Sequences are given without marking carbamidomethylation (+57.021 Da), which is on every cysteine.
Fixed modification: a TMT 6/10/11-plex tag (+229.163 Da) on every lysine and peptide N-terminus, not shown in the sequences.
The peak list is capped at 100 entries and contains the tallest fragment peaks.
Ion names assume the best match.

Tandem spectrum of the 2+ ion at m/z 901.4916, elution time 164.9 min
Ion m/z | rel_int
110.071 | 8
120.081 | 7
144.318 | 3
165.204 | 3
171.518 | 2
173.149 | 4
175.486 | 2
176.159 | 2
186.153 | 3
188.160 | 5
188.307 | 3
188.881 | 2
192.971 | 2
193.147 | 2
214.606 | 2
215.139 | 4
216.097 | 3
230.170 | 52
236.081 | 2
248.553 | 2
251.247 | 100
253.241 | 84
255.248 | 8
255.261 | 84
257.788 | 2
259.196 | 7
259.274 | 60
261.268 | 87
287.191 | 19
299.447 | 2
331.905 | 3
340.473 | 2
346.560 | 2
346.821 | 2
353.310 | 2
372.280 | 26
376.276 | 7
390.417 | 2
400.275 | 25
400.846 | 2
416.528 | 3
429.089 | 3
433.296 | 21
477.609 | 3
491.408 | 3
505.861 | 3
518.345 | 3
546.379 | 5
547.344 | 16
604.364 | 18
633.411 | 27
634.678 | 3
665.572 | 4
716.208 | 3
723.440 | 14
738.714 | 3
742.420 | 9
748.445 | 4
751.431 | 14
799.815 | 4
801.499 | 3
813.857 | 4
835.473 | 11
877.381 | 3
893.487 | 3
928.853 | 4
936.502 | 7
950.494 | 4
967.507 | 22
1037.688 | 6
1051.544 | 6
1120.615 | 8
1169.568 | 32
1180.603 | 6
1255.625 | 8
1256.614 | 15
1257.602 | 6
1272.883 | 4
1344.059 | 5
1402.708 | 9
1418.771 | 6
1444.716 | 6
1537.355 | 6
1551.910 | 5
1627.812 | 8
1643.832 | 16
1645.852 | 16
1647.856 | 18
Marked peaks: 230.170 intact tag; 1169.568 b9; 633.411 y4; 372.280 a2; 400.275 b2; 967.507 b7; 433.296 y2; 287.191 b1; 604.364 b4; 547.344 b3; 751.431 b5; 723.440 a5; 835.473 y6; 1402.708 y11; 1255.625 y10; 376.276 y1; 120.081 F immonium; 259.196 a1; 1051.544 y8; 1180.603 y9-H2O; 546.379 y3; 950.494 y7; 748.445 y5
Candidate: GIFGFTDSDSIGK - 99%
Mods: only the fixed ones | Formula: C76[13C]8H130N16[15N]2O25 | Error: +1.3 ppm | Intensity explained: 34% | Bond coverage: 12 of 12 | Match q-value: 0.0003 | Residues the ladder does not order: none

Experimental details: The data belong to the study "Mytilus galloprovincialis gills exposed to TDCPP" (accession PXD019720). The material is from Mytilus galloprovincialis. The sample: run type: fraction series; material: gills; mixed conditions: control, solvent control (acetone) and TDCPP 10 µg/L at 7 and 28 days; extract: high pH reversed-phase peptide fraction; fraction: fraction 5. Protease: trypsin. Source instrument: LTQ Orbitrap Elite.